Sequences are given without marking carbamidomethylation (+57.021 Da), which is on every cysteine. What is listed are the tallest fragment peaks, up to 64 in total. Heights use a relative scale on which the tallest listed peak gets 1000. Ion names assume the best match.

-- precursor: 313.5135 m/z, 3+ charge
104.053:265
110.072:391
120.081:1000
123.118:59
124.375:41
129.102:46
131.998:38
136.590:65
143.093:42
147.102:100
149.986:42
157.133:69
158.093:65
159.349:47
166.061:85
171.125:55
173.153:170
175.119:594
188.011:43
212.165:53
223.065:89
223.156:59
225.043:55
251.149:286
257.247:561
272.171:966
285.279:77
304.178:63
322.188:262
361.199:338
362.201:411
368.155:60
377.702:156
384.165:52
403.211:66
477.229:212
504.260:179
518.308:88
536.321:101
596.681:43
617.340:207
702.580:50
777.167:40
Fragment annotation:
mz,ion
104.05,imm M
110.07,imm H
136.59,y2^2
157.13,a2
158.09,y1-NH3
175.12,y1
223.16,internal IH-CO
251.15,internal IH
272.17,y2
304.18,b3-H2O
322.19,b3
377.70,y6^2
403.21,y3
504.26,y4
518.31,b5-H2O
536.32,b5
617.34,y5
Possible identities:
1) AIHLTMPR: very high, 99%
Modified residues: none | Molecular formula: C41H71N13O10S | Precursor error: +2.0 ppm | Intensity explained: 50% | Bond coverage: 6 of 7 | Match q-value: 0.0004 | From protein: Angiotensinogen (AGT, G7MFR4) | Protein positions: 376-383

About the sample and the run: The sample derives from Macaca mulatta. CSF (50 µL) digested with LysC and trypsin by FASP, desalted on C18 STAGE tips. 1 µg peptides on EASY-nLC 1000, 50 cm C18 column, 270 min gradient, Q Exactive, top 10 fragmentation, label-free quantification. Sample conditions: material: cerebrospinal fluid. Protease: trypsin. Instrument: Q Exactive; fragmentation: HCD.